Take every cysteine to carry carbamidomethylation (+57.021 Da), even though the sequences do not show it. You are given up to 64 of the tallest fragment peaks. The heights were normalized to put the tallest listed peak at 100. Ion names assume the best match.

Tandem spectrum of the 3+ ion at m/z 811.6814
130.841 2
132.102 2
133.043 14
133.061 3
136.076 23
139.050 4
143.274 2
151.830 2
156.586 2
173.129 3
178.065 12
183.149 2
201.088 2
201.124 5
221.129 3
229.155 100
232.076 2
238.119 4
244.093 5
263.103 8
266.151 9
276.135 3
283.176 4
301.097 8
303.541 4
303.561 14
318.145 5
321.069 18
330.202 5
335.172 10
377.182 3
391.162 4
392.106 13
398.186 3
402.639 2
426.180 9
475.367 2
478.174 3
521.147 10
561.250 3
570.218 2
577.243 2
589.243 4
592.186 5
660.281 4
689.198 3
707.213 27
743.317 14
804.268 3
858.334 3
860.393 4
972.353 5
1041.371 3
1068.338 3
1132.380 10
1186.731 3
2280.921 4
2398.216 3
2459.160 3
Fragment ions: 132.102 y1; 229.155 y2; 330.202 y3; 321.069 b2; 392.106 b3; 521.147 b4; 592.186 b5; 707.213 b6; 804.268 b7; 972.353 b9; 1132.380 b10; 689.198 b6-H2O; 133.043 a1; 173.129 int. TV-CO; 201.088 int. AE; 201.124 int. TV; 232.076 int. CA; 244.093 int. DQ; 263.103 int. FD; 266.151 int. PPA; 276.135 int. QF; 377.182 int. QFT; 391.162 int. FDQ; 426.180 int. PPAC; 589.243 int. PPACY; 660.281 int. PPACYA; 136.076 imm. Y
Best candidate: CCAEADPPACYATVFDQFTPL
Match confidence: high, 99%
Calculated monoisotopic mass: 2432.0123 Da | Precursor mass error: +4.1 ppm | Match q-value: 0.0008 | Taxon: Equus caballus | Neutral mass: 2432.022 Da

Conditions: Sample from Equus caballus. Experimental condition: material: dentin. Enzymatic digestion was performed using trypsin. The instrument was Q Exactive HF.